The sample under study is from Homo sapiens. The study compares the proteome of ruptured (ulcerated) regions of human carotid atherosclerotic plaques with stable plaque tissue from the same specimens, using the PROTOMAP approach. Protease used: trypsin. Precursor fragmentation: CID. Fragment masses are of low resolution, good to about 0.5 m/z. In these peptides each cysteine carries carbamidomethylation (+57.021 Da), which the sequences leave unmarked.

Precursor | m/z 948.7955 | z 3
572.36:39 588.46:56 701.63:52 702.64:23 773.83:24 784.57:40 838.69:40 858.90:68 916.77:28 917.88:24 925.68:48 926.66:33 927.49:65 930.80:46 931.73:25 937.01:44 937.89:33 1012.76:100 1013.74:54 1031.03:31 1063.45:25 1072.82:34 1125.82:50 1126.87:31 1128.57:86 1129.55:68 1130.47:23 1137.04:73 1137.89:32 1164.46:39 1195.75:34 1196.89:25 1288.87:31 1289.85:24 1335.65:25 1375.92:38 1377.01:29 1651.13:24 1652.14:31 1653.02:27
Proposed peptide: NWRDPDQ(+0.98)TDGLGLSYLSSHIANVER
Estimated probability: 35%
Alternative assignments: none in contention
Observed mass: 2843.365 Da
Fragment matches:
572.36 b4
588.46 y5
701.63 y6
702.64 y6+i
773.83 y14^2
784.57 b6
838.69 y7
858.90 y16^2
925.68 y8
926.66 y8+i
1012.76 y9
1013.74 y9+i
1031.03 y19^2
1072.82 b19^2
1125.82 y10
1126.87 y10+i
1137.04 y21^2
1288.87 y11
1289.85 y11+i
1335.65 b24^2
1375.92 y12
1377.01 y12+i